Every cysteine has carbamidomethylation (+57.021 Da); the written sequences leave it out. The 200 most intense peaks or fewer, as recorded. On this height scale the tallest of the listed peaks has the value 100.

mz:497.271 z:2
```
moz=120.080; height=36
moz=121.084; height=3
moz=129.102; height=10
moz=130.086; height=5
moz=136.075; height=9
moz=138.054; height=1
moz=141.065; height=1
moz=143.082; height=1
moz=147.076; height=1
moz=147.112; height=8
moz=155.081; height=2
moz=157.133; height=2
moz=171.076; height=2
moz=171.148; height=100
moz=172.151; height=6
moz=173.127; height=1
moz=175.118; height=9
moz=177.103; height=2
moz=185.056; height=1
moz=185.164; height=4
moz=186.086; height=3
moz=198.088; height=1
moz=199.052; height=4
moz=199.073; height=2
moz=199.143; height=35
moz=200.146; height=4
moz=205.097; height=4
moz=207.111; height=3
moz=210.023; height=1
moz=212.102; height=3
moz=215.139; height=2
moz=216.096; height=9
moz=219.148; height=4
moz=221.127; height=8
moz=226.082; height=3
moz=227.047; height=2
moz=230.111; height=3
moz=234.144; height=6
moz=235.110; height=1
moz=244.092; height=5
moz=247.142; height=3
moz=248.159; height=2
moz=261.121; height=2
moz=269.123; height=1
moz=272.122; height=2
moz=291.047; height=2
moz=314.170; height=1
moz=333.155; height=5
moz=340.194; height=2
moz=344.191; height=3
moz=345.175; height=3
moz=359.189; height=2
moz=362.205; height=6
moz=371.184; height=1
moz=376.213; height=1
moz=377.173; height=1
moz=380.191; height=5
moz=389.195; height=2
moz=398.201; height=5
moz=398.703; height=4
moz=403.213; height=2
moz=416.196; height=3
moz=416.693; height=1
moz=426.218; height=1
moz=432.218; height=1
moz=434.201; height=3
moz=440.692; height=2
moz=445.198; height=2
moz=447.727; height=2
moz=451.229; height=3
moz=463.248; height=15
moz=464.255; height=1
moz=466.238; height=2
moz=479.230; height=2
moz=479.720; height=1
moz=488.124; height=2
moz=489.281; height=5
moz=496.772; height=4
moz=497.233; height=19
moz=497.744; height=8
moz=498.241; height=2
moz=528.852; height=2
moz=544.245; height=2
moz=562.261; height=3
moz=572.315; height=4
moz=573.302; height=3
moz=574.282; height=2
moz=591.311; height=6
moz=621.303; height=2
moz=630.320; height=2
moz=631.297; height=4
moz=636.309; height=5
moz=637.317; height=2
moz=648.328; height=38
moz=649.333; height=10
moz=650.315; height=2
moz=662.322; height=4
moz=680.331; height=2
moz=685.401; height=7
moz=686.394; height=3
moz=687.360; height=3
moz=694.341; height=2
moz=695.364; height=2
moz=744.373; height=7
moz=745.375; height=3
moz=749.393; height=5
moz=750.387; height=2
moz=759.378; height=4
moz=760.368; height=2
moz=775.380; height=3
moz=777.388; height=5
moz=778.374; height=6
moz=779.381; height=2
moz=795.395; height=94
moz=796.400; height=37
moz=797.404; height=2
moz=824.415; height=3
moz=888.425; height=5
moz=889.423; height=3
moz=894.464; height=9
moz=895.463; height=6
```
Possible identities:
* VVFGQTQSK | confident
Modifications: none
Formula: C44H72N12O14
Monoisotopic mass: 992.5291 Da
Matched intensity: 69%
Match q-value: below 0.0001
From protein: Acyl-CoA dehydrogenase family member 11 (acdh-11, Q9XWZ2)
Residues: 360-368
Species: Caenorhabditis elegans
Observed mass: 992.527 Da
Stretches of unproven order: none
Annotated peaks:
147.112 y1 +K
234.144 y2 +S
362.205 y3 +Q
463.248 y4 +T
591.311 y5 +Q
648.328 y6 +G
795.395 y7 +F
398.201 y7++
894.464 y8 +V
199.143 b2 +VV
129.102 y1-H2O
130.086 y1-NH3
344.191 y3-H2O
345.175 y3-NH3
573.302 y5-H2O
574.282 y5-NH3
630.320 y6-H2O
631.297 y6-NH3
777.388 y7-H2O
778.374 y7-NH3
389.195 y7-H2O++
171.148 a2
177.103 int. FG-CO
186.086 int. GQ
198.088 int. QS-H2O
205.097 int. FG
212.102 int. QT-H2O
216.096 int. QS
219.148 int. VF-CO
230.111 int. QT
247.142 int. VF
333.155 int. FGQ
434.201 int. FGQT
120.080 imm(F)
121.084 imm(F) M+1
172.151 a2 M+1
200.146 b2 M+1
398.703 y7++ M+1
464.255 y4 M+1
649.333 y6 M+1
779.381 y7-NH3 M+1
796.400 y7 M+1
797.404 y7 M+2
895.463 y8 M+1

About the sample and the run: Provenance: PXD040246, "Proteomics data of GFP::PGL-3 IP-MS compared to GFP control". The biological source of the sample is Caenorhabditis elegans. Sample conditions: material: embryos; treatment: heat stress (26 °C); extract: GFP-Trap immunoprecipitation. Proteins were cut into peptides with trypsin. Fragmentation by HCD; spectra measured on Orbitrap Exploris 480.